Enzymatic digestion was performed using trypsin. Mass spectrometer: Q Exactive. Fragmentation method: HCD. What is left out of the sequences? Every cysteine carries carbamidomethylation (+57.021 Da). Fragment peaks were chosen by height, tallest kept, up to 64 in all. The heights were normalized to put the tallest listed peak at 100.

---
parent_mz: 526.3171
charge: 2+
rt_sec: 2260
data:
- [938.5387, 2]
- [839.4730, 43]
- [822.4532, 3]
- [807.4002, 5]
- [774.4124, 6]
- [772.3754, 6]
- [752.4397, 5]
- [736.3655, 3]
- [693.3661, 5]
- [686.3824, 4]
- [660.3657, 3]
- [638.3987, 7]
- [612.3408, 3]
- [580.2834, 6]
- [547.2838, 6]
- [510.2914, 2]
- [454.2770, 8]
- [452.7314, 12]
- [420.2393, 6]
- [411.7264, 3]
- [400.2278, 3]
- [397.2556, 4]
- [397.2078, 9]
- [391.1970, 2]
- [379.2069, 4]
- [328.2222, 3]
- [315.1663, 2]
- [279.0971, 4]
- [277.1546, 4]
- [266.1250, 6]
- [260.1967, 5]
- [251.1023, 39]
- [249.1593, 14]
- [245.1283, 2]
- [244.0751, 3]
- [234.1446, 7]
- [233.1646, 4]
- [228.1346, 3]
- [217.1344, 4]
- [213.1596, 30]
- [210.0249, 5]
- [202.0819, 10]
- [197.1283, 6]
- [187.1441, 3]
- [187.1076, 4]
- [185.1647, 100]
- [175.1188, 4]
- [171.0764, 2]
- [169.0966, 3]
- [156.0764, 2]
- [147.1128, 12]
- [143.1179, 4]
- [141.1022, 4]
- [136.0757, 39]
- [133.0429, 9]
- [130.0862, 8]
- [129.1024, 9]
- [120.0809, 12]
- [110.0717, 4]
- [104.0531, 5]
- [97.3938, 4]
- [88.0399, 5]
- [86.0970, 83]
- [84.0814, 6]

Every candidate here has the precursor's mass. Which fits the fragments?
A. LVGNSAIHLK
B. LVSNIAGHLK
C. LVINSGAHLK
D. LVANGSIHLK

Option B.

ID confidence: 99%
Peak identities: 84.0814 -> immonium K-NH3 | 86.0970 -> immonium L/I | 110.0717 -> immonium H | 129.1024 -> y1-H2O | 130.0862 -> y1-NH3 | 147.1128 -> y1 | 169.0966 -> internal VS-H2O | 185.1647 -> a2 | 187.1076 -> internal VS | 202.0819 -> internal SN | 213.1596 -> b2 | 228.1346 -> internal NI | 260.1967 -> y2 | 266.1250 -> internal AGH | 315.1663 -> internal SNI | 379.2069 -> internal IAGH | 397.2078 -> b4-NH3 | 397.2556 -> y3 | 411.7264 -> y8-NH3^2 | 420.2393 -> y8^2 | 454.2770 -> y4 | 510.2914 -> b5-NH3 | 638.3987 -> y6 | 752.4397 -> y7 | 822.4532 -> y8-NH3 | 839.4730 -> y8 | 938.5387 -> y9